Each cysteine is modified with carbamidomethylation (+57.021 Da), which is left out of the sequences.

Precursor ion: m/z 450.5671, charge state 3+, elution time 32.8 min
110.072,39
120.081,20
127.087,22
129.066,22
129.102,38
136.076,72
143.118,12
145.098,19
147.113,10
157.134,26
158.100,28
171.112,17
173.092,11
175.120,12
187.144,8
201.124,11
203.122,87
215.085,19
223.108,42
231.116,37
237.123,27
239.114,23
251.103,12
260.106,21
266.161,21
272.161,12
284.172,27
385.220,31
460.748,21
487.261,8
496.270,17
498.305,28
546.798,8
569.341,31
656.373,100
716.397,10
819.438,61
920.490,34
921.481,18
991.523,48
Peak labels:
147.113  y(1)
284.172  y(2)
385.220  y(3)
498.305  y(4)
569.341  y(5)
656.373  y(6)
819.438  y(7)
920.490  y(8)
460.748  y(8)^2
991.523  y(9)
496.270  y(9)^2
129.066  b(2)
260.106  b(3)
129.102  y(1)-H2O
266.161  y(2)-H2O
487.261  y(9)-H2O^2
143.118  VA-CO internal
145.098  AT-CO internal
171.112  VA internal
173.092  AT internal
203.122  MV-CO internal
223.108  YS-CO internal
231.116  MV internal
239.114  TH internal
251.103  YS internal
272.161  VAT internal
110.072  H immonium
136.076  Y immonium
Suggested sequence: GAMVATYSALTHK - firm, 99%
Modifications: none
Chemical formula: C59H96N16O18S
Theoretical neutral mass: 1348.6809 Da
Precursor mass error: -1.1 ppm
Explained intensity: 81%
Bonds covered: 11 of 12
Source protein: Ribosomal protein S6 kinase alpha-6 (RPS6KA6, Q9UK32)
Residues the ladder does not order: G1-A2

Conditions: In terms of species, the sample is from Homo sapiens. The protease here was trypsin. The fragments were produced by HCD.